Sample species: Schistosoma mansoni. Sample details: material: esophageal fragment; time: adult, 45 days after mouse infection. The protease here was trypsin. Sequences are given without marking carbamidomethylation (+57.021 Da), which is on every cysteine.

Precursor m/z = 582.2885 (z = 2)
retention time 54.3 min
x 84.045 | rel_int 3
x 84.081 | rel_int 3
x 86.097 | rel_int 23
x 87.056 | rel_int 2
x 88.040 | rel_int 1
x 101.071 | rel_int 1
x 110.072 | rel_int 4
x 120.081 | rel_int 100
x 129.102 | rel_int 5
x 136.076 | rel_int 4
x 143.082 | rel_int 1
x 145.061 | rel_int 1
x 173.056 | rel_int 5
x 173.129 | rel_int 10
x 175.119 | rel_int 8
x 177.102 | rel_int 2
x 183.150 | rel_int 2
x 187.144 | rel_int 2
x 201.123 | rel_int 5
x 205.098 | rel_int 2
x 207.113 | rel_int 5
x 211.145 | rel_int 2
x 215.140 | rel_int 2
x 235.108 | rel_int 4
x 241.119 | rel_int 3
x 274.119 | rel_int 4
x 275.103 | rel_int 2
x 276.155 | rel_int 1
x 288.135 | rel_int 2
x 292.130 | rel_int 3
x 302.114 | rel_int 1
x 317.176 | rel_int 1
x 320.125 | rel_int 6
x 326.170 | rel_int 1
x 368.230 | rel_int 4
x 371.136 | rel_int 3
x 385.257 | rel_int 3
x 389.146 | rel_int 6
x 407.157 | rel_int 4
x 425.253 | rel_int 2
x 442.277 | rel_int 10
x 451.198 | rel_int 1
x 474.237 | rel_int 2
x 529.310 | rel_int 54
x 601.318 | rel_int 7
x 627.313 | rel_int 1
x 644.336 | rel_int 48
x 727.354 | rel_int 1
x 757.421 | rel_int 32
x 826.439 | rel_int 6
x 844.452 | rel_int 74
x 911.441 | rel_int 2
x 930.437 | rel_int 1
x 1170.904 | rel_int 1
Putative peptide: DGFSLDSGPLR
Match confidence: high
Modifications: none | Elemental formula: C50H78N14O18 | Share of listed intensity explained: 88% | Bond coverage: 8 of 10 | Species: Schistosoma mansoni | Measured neutral mass: 1162.562 Da
Assignments:
x 84.045 | rel_int 3 | annotation ?
x 84.081 | rel_int 3 | annotation ?
x 86.097 | rel_int 23 | annotation imm L/I
x 87.056 | rel_int 2 | annotation ?
x 88.040 | rel_int 1 | annotation a1
x 101.071 | rel_int 1 | annotation ?
x 110.072 | rel_int 4 | annotation ?
x 120.081 | rel_int 100 | annotation imm F
x 129.102 | rel_int 5 | annotation ?
x 136.076 | rel_int 4 | annotation ?
x 143.082 | rel_int 1 | annotation ?
x 145.061 | rel_int 1 | annotation a2
x 173.056 | rel_int 5 | annotation b2
x 173.129 | rel_int 10 | annotation internal-SL-CO
x 175.119 | rel_int 8 | annotation y1
x 177.102 | rel_int 2 | annotation internal-GF-CO
x 183.150 | rel_int 2 | annotation internal-PL-CO
x 187.144 | rel_int 2 | annotation ?
x 201.123 | rel_int 5 | annotation internal-SL
x 205.098 | rel_int 2 | annotation internal-GF
x 207.113 | rel_int 5 | annotation internal-FS-CO
x 211.145 | rel_int 2 | annotation internal-PL
x 215.140 | rel_int 2 | annotation ?
x 235.108 | rel_int 4 | annotation internal-FS
x 241.119 | rel_int 3 | annotation ?
x 274.119 | rel_int 4 | annotation ?
x 275.103 | rel_int 2 | annotation ?
x 276.155 | rel_int 1 | annotation ?
x 288.135 | rel_int 2 | annotation ?
x 292.130 | rel_int 3 | annotation a3
x 302.114 | rel_int 1 | annotation b3-H2O
x 317.176 | rel_int 1 | annotation ?
x 320.125 | rel_int 6 | annotation b3
x 326.170 | rel_int 1 | annotation ?
x 368.230 | rel_int 4 | annotation y3-NH3
x 371.136 | rel_int 3 | annotation ?
x 385.257 | rel_int 3 | annotation y3
x 389.146 | rel_int 6 | annotation b4-H2O
x 407.157 | rel_int 4 | annotation b4
x 425.253 | rel_int 2 | annotation y4-NH3
x 442.277 | rel_int 10 | annotation y4
x 451.198 | rel_int 1 | annotation ?
x 474.237 | rel_int 2 | annotation ?
x 529.310 | rel_int 54 | annotation y5
x 601.318 | rel_int 7 | annotation ?
x 627.313 | rel_int 1 | annotation y6-NH3
x 644.336 | rel_int 48 | annotation y6
x 727.354 | rel_int 1 | annotation ?
x 757.421 | rel_int 32 | annotation y7
x 826.439 | rel_int 6 | annotation y8-H2O
x 844.452 | rel_int 74 | annotation y8
x 911.441 | rel_int 2 | annotation ?
x 930.437 | rel_int 1 | annotation ?
x 1170.904 | rel_int 1 | annotation ?